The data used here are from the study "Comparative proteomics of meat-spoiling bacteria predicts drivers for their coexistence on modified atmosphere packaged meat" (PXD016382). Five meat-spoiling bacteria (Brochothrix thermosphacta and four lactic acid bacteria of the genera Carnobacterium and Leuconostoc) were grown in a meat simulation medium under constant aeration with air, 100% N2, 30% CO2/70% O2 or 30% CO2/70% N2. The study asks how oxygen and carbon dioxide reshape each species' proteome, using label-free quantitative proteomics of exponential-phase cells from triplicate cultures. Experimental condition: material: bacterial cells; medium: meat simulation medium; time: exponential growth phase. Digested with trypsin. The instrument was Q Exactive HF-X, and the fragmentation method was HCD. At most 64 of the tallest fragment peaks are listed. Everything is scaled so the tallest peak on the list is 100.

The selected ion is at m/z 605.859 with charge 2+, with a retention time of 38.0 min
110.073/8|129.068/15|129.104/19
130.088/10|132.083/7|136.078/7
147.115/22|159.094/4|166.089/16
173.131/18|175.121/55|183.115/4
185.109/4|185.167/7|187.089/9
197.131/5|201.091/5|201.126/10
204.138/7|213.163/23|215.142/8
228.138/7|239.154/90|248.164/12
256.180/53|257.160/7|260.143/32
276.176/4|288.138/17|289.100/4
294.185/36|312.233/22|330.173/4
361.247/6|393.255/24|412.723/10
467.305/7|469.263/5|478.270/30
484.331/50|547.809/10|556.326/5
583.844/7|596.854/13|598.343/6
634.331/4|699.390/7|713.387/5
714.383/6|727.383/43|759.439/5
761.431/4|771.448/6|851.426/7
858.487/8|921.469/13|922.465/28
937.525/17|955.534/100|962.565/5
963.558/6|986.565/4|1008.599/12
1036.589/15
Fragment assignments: 955.534 = y9; 239.154 = b2-NH3; 175.121 = y1; 256.180 = b2; 484.331 = y4; 727.383 = b7; 478.270 = y9++; 213.163 = internal-LV; 937.525 = b9; 1036.589 = b10; 596.854 = parent-H2O++; 1008.599 = a10; 547.809 = y10-NH3++; 412.723 = b8++; 858.487 = y8; 699.390 = a7; 467.305 = y4-NH3; 185.167 = internal-LV-CO; 598.343 = b6; 771.448 = y7; 469.263 = b9++; 556.326 = y10++
Matches:
1. VRPSGTEPLVR - very strong, 99%
Theoretical neutral mass: 1209.6830 Da
Intensity explained: 56%
Stretches of unproven order: G5-T6